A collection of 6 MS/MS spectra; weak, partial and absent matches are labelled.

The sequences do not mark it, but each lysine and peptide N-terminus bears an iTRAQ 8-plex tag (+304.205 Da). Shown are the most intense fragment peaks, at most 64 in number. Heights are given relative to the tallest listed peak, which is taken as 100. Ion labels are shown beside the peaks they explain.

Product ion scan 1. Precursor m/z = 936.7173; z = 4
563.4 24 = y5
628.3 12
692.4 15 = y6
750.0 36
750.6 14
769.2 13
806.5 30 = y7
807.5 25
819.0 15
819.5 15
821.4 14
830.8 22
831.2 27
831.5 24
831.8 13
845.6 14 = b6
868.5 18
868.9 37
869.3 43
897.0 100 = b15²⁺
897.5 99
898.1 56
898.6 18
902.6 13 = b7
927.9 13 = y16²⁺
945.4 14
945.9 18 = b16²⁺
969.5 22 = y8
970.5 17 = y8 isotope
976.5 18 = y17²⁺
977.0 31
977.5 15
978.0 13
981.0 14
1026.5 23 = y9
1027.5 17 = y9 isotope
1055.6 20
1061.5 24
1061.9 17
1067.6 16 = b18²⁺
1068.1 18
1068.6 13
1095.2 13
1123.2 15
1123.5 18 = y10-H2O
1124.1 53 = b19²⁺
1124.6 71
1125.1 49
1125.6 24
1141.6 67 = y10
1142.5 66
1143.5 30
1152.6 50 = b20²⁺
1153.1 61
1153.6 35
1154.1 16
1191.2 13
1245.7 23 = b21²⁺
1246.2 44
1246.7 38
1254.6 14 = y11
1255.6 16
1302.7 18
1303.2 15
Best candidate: GSLVALGFSDGQEARPEDIGWLN[Deamidated]GYNETTGER, probability 65% or GSLVALGFSDGQEARPEDIGWLNGYN[Deamidated]ETTGER, probability 20%

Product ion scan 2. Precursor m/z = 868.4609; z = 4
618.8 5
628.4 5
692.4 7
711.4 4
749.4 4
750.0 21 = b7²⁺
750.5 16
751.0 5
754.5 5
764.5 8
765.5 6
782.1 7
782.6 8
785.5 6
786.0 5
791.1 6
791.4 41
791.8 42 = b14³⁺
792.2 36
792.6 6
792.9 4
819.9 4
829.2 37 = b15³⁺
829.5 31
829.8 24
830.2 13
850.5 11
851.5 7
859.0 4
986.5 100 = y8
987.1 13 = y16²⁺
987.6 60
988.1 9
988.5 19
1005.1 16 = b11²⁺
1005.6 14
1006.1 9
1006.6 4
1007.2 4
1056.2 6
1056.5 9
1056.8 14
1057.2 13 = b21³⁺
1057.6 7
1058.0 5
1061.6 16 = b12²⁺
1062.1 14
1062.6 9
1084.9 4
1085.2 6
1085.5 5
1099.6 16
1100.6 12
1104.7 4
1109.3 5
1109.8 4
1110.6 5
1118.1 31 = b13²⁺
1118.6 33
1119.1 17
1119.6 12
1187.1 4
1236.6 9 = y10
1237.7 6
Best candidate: FNKEQQN[Deamidated]AFYEILHLPNLTEEQR, probability 75% or FNKEQQ[Deamidated]NAFYEILHLPNLTEEQR, probability 10% or FN[Deamidated]KEQQNAFYEILHLPNLTEEQR, probability 5%
The site of the modification is ambiguous.

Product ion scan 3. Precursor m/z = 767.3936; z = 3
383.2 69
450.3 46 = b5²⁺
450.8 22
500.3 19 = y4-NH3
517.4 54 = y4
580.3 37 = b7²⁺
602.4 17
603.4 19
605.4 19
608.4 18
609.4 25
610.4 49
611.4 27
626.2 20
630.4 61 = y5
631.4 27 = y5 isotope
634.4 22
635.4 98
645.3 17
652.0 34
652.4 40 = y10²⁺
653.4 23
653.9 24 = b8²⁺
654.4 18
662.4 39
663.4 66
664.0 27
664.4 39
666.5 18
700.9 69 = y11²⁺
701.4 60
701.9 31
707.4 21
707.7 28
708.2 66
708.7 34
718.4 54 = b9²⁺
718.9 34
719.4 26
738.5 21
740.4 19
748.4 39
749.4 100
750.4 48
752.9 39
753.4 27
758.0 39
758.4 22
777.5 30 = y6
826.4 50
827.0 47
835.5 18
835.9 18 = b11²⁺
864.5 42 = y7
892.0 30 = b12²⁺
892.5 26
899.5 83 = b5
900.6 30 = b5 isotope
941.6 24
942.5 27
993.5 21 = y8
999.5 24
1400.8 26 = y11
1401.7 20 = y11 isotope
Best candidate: THNLEPYFESFIN[Deamidated]NLR selected as M+1, probability 90%
Molecular formula: C98[13C]7H155N26[15N]O31
Cleavages seen: 8 of 15

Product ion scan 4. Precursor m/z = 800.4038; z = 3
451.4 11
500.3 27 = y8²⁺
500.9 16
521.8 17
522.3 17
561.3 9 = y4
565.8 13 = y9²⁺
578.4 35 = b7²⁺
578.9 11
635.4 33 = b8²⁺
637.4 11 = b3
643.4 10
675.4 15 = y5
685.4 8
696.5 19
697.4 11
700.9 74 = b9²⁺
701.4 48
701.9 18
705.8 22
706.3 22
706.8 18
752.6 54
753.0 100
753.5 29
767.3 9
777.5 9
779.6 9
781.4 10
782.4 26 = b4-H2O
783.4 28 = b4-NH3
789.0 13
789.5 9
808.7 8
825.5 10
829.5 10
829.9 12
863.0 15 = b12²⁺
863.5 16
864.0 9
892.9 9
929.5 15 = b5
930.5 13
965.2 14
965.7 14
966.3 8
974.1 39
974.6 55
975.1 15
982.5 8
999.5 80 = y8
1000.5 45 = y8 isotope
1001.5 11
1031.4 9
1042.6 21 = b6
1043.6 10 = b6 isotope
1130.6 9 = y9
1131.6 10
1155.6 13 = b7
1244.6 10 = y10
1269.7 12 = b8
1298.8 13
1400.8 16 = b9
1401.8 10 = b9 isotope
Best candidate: NAFYEILNMPNLNEEQR, probability 99%
Molecular formula: C98[13C]7H163N28[15N]O33S
Cleavages seen: 8 of 16

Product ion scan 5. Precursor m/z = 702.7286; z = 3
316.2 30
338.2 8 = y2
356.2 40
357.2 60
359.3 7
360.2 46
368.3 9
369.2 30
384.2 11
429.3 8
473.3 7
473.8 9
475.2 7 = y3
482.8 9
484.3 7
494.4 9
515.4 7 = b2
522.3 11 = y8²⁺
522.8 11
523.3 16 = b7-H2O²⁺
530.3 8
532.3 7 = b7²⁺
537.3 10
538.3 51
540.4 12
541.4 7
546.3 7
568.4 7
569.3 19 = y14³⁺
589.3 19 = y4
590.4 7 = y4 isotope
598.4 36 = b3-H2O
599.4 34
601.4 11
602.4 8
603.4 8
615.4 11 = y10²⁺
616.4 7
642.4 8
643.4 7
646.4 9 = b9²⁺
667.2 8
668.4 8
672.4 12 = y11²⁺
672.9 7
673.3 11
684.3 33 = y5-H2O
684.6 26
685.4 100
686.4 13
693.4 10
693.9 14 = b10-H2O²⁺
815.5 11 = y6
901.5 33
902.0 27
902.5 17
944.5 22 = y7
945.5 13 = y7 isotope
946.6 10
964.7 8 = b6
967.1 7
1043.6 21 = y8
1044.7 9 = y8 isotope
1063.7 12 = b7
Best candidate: PLTFNSVVELINHYR, probability 99%
Molecular formula: C90[13C]7H152N25[15N]O26
Cleavages seen: 11 of 14

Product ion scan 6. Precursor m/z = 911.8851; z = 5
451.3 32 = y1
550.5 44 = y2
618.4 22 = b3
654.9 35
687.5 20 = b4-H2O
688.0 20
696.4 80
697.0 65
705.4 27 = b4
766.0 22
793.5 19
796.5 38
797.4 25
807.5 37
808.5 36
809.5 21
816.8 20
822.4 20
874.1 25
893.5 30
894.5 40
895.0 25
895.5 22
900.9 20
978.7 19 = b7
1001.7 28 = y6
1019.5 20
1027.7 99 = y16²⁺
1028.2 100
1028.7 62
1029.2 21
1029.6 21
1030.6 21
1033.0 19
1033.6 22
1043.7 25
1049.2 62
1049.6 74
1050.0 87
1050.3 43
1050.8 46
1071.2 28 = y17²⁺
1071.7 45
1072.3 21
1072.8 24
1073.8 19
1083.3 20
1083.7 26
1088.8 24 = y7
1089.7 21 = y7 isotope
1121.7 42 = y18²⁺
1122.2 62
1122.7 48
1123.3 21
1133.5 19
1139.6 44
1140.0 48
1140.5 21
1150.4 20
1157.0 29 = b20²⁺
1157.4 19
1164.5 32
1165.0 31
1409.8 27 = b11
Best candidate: SLLSTGDENSTPGDAFGEMVTSPLTQLTLQASPLQIVK selected as M+1, probability 70% or SLLSTGDENSTPGDAFGEMVTSPLTQLTLQ[Deamidated]ASPLQIVK, probability 10%

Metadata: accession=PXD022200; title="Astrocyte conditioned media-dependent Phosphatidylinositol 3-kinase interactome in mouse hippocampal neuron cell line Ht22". Species sampled: Mus musculus. Conditions of this sample: strain: Ht22; material: cells; extract: PI3K p85 immunoprecipitate; mixed channels: astrocyte conditioned media x3, cell-free media x3, blocking-peptide negative control. Digestion: trypsin. For these measurements the instrument was Orbitrap Fusion and fragmentation was done by CID. Fragment masses are of low resolution, good to about 0.5 m/z.